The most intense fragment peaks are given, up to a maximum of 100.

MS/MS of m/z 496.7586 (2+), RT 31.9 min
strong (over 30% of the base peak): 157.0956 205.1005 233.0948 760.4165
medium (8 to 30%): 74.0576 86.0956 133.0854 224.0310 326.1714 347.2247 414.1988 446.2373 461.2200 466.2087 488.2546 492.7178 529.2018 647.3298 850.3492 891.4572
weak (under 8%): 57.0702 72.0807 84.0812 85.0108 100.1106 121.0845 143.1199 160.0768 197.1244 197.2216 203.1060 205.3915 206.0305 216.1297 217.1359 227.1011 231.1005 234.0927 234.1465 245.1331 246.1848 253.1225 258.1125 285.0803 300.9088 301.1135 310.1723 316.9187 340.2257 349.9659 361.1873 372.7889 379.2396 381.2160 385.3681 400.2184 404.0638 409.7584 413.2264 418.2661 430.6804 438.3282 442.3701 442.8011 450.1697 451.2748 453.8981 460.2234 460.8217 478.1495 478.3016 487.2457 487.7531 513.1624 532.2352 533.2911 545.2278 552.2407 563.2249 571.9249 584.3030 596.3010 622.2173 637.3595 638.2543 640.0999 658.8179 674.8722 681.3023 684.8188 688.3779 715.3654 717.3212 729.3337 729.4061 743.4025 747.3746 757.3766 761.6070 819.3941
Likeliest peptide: TMINDAISK
Certainty: secure
Modifications: none | Chemical formula: C41H73N11O15S | Calculated mass: 991.5008 Da | Bonds covered: 7 of 8 | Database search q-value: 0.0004 | Source protein: Mitochondrial import receptor subunit TOM20 (L484_001647, W9SL37) | Residues: 56-64 | Residues the ladder does not order: S8-K9
Assigned peaks: 205.1005 a2 | 760.4165 y7 | 233.0948 b2 | 647.3298 y6 | 86.0956 imm. L/I | 414.1988 internal INDA | 347.2247 y3 | 446.2373 y8++ | 891.4572 y8 | 487.7531 p-H2O++ | 418.2661 y4 | 460.2234 b4 | 84.0812 imm. K-NH3 | 234.1465 y2 | 301.1135 internal NDA | 533.2911 y5 | 743.4025 y7-NH3

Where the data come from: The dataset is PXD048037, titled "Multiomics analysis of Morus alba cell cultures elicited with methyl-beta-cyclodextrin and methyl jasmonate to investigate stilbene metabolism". The sample was prepared from Morus alba. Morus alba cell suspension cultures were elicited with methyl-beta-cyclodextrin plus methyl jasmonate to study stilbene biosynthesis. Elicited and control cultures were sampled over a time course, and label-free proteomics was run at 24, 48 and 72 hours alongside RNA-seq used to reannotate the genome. The proteins underwent trypsin digestion. Data were collected with CID fragmentation on 6550 iFunnel Q-TOF LC/MS.